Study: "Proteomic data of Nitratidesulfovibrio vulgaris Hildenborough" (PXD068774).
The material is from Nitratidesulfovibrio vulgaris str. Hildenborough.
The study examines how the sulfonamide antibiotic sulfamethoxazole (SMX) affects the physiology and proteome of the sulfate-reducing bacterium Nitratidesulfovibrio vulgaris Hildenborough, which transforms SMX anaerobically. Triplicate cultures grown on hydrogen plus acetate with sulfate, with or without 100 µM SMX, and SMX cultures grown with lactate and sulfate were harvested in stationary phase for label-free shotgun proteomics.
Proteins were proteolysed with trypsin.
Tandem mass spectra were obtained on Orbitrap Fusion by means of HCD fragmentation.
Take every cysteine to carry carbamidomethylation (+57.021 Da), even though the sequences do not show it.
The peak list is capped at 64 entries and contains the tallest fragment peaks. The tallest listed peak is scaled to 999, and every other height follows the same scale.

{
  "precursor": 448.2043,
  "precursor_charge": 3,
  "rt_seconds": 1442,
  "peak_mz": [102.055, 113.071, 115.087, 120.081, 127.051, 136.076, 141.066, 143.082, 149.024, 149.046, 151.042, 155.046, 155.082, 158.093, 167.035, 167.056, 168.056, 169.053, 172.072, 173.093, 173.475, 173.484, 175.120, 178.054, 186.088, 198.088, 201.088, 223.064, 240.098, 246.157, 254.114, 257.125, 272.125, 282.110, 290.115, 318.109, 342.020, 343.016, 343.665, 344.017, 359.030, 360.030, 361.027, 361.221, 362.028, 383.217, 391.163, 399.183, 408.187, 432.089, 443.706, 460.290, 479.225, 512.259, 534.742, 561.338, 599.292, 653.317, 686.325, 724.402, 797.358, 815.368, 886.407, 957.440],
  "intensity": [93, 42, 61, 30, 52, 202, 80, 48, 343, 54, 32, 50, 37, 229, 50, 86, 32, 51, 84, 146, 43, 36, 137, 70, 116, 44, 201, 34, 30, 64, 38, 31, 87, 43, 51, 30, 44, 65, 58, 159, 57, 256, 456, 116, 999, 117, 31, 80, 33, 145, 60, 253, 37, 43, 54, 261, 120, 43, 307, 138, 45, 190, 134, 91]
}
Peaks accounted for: 175.120 is y1 +R, 246.157 is y2 +A, 383.217 is y3 +H, 512.259 is y4 +E, 599.292 is y5 +S, 686.325 is y6 +S, 343.665 is y6^2+, 815.368 is y7 +E, 408.187 is y7^2+, 886.407 is y8 +A, 443.706 is y8^2+, 957.440 is y9 +A, 479.225 is y9^2+, 186.088 is b2 +NA, 257.125 is b3 +A, 797.358 is y7-18, 399.183 is y7-18^2+, 534.742 is y10-18^2+, 240.098 is b3-17, 158.093 is a2, 254.114 is int. AAE-18, 272.125 is int. AAE, 102.055 is Imm-E
Interpretation: NAAEAAESSEHAR
Posterior probability: 99%
Modified residues: none | Elemental formula: C52H83N19O23 | Theoretical neutral mass: 1341.5909 Da | Share of listed intensity explained: 30% | Bonds covered: 11 of 12 | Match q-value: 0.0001 | Protein's organism: Nitratidesulfovibrio vulgaris | Order not fixed by the main ion series: N1-A2